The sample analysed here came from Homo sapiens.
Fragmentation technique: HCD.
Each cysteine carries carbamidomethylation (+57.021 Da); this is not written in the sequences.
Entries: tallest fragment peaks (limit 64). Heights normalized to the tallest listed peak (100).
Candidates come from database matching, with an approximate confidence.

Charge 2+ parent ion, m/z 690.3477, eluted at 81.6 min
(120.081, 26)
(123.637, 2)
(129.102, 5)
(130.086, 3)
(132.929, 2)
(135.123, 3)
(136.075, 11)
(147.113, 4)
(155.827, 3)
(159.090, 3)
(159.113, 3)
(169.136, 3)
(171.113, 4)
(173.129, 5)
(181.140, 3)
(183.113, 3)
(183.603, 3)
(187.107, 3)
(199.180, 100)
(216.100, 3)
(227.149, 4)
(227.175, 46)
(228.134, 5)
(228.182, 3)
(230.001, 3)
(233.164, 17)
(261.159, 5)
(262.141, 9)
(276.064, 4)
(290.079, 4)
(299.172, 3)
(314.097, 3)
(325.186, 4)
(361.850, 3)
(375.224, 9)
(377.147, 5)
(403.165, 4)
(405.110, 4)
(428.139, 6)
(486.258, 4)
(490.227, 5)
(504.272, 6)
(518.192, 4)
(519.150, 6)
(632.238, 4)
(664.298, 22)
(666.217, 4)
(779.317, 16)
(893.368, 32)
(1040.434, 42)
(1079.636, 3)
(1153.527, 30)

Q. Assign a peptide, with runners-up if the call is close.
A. LIIFNDCELDK, probability 99%

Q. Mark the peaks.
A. a(2) 199.18, b(2) 227.18, y(8) 1040.43, y(7) 893.37, y(9) 1153.53, imm F 120.08, y(5) 664.30, IF-CO internal 233.16, y(6) 779.32, y(3) 375.22, y(2) 262.14, NDCE internal 519.15, y(4) 504.27, y(1)-H2O 129.10, FND internal 377.15, IFND internal 490.23, IF internal 261.16, y(4)-H2O 486.26, DCE internal 405.11, CE internal 290.08, DCEL internal 518.19, CEL internal 403.17, y(1) 147.11, DC internal 276.06, y(1)-NH3 130.09

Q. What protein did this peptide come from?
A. Mitochondrial 10-formyltetrahydrofolate dehydrogenase (ALDH1L2, Q3SY69), residues 701 to 711.

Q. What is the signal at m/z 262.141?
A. Peak m/z 262.141 -> y(2): the last 2 residues (DK), charge 1+.

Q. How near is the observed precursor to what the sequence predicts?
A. The computed m/z is 690.3474; the error is therefore +0.4 ppm.

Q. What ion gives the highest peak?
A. At m/z 199.180: a(2), corresponding to the first 2 residues (LI), charge 1+, minus CO.